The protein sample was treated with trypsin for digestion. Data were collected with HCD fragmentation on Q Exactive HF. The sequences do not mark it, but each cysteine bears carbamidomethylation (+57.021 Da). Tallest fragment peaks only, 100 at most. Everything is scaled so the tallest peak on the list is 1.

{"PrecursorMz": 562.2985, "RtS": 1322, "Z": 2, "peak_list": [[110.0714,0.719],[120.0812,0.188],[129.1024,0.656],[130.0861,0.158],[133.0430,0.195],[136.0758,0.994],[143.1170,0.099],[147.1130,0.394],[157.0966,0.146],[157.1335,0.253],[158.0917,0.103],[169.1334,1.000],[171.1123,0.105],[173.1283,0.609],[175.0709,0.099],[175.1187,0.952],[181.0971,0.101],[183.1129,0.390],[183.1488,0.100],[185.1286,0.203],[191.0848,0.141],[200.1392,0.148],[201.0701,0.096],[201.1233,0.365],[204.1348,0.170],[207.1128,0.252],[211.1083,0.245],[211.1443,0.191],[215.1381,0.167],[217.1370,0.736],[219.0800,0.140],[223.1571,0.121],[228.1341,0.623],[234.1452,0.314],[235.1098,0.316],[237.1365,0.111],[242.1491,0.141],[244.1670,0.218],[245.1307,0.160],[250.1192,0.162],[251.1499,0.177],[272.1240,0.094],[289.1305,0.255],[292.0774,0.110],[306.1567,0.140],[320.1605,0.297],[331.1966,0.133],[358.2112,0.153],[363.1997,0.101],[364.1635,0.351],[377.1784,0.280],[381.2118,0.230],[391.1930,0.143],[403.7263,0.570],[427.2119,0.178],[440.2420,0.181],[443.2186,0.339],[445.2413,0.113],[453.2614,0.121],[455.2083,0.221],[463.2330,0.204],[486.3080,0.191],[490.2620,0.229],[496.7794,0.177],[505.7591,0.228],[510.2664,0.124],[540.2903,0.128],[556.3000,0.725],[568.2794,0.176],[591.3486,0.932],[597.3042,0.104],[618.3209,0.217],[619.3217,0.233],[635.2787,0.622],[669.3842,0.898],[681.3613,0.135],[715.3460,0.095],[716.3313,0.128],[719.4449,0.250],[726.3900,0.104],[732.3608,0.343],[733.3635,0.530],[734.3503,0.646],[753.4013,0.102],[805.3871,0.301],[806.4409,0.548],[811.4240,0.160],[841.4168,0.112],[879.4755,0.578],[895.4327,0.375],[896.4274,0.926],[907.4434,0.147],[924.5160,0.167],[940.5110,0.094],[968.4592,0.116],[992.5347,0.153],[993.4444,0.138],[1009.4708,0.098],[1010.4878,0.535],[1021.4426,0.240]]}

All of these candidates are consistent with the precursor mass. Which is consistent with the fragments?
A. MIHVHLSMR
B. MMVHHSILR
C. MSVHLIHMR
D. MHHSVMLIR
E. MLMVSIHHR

It's C: MSVHLIHMR. Counting the matched b and y ions gives 8 for A, 3 for B, 12 for C, 3 for D and 6 for E.

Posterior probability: 0.99
Peaks accounted for: 110.07 = imm H, 158.09 = y1-NH3, 175.12 = y1, 191.08 = a2, 201.07 = b2-H2O, 219.08 = b2, 289.13 = y2-NH3, 306.16 = y2, 403.73 = y6++, 427.21 = a4, 443.22 = y3, 453.26 = y7++, 455.21 = b4, 496.78 = y8++, 556.30 = y4, 669.38 = y5, 806.44 = y6, 992.53 = y8
Likely co-fragmented peptide: GVYAVGDVCGK, charge 2, m/z 562.77; its peaks: 147.11 = y1, 157.10 = b2, 204.13 = y2, 320.16 = b3, 364.16 = y3, 463.23 = y4, 490.26 = b5, 635.28 = y6, 734.35 = y7, 805.39 = y8